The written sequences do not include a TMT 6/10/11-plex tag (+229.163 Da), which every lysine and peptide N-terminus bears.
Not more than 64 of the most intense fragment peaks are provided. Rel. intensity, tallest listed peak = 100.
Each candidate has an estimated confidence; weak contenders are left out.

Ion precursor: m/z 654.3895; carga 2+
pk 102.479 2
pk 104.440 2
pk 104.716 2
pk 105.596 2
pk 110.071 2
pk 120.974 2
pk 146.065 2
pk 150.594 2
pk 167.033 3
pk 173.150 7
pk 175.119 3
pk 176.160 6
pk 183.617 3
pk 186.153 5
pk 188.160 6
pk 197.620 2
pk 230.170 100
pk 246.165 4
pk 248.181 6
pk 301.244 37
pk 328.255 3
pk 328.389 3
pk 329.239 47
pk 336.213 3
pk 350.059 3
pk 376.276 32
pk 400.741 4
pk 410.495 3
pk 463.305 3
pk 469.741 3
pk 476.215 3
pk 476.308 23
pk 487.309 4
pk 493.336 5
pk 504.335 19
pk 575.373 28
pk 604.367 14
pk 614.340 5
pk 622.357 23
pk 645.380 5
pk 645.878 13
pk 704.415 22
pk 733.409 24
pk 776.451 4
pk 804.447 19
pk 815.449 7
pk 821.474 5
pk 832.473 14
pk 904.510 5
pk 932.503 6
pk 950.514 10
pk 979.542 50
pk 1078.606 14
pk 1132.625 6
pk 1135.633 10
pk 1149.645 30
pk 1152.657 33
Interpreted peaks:
230.17  whole tag
979.54  y(6)
329.24  b(1)
301.24  a(1)
376.28  y(1)
575.37  y(3)
733.41  b(4)
476.31  b(2)
704.42  y(4)
804.45  b(5)
504.34  y(2)
832.47  y(5)
604.37  b(3)
645.88  precursor-NH3²⁺
815.45  y(5)-NH3
932.50  b(6)
645.38  precursor-H2O²⁺
904.51  a(6)
487.31  y(2)-NH3
776.45  a(5)
476.22  FQEA internal
ID: VFQEAQK
Certainty: near certain
Precursor mass error: -0.5 ppm; Explained intensity: 68%; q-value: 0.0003

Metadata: The sample was taken from Canis lupus familiaris. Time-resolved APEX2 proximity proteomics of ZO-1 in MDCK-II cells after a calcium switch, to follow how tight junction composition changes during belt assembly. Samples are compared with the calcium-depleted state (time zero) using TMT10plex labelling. The sample: strain: MDCK-II. Digested with trypsin. Acquisition was done on Orbitrap Fusion Lumos.